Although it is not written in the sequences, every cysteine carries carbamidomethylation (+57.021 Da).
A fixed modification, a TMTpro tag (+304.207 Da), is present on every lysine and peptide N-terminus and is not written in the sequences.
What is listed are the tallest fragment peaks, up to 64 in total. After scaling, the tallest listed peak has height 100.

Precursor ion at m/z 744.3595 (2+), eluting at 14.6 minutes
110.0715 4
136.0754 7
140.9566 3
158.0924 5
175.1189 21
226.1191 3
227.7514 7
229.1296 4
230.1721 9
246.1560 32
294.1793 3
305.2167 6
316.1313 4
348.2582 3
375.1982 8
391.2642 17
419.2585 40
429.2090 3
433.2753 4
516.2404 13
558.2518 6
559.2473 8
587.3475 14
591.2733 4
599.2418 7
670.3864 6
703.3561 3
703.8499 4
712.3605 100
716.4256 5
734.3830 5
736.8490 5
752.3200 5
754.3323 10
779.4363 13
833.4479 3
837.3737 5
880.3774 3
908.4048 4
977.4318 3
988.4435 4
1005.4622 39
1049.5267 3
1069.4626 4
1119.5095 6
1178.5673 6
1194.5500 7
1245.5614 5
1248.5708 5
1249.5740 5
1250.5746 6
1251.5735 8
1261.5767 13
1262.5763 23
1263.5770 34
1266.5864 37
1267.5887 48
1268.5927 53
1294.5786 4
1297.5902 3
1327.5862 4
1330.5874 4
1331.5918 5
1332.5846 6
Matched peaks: y1 at 175.12 | y2 at 246.16 | y3 at 375.20 | y5 at 591.27 | y6 at 754.33 | y9 at 1069.46 | b1 at 419.26 | b3 at 587.35 | b4 at 734.38 | y1-NH3 at 158.09 | y2-NH3 at 229.13 | y7-CH4SO at 837.37 | y8-CH4SO at 908.40 | y9-CH4SO at 1005.46 | b4-CH4SO at 670.39 | b5-CH4SO at 833.45 | b7-CH4SO at 1049.53 | b8-CH4SO at 1178.57 | a1 at 391.26 | p-CH4SO(2+) at 712.36 | PAM[Oxidation] internal at 316.13 | imm Y at 136.08 | whole tag at 305.22
Peptide call: NPAM[Oxidation]YSEEAR
Match probability: 99%
Other contenders: none close
Molecular formula: C56[13C]7H99N15[15N]2O22S
Monoisotopic mass: 1486.7047 Da
Cleavages seen: 7 of 9
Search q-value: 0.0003
Organism: Homo sapiens
Residues the ladder does not order: P2-A3, S6-E7

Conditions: The sample under study is from Homo sapiens. Conditions of this sample: material: cells. Cleaved with trypsin. The experiment used HCD for fragmentation.